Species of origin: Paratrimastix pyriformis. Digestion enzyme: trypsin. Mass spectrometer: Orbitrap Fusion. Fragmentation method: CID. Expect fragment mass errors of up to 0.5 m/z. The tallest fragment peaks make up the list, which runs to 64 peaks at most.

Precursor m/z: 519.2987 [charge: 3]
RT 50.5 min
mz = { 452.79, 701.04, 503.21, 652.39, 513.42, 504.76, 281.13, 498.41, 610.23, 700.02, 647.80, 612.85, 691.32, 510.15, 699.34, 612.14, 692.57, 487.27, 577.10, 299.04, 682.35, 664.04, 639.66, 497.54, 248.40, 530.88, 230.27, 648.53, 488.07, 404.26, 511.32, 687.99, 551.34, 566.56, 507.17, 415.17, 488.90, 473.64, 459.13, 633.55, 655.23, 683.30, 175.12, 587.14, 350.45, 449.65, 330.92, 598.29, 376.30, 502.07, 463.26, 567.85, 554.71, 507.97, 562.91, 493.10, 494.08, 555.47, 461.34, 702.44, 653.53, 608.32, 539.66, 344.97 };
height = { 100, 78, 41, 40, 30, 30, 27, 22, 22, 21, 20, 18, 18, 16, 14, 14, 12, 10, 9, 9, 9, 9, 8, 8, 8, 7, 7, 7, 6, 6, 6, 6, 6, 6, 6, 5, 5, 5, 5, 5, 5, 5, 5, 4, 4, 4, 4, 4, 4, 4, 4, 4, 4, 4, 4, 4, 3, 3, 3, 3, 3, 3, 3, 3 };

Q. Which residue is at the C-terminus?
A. The residue is arginine (R).

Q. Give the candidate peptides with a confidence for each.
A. (tmt)-TK(tmt)TDTFAASR, near certain, 99%

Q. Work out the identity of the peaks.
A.
mz,ion
175.12,y1
404.26,y4
452.79,b4^2
503.21,b5^2
513.42,parent-H2O^3
551.34,y5
577.10,b6^2
612.85,b7^2
647.80,b8^2
652.39,y6
653.53,y6 isotope
682.35,b9-H2O^2
691.32,b9^2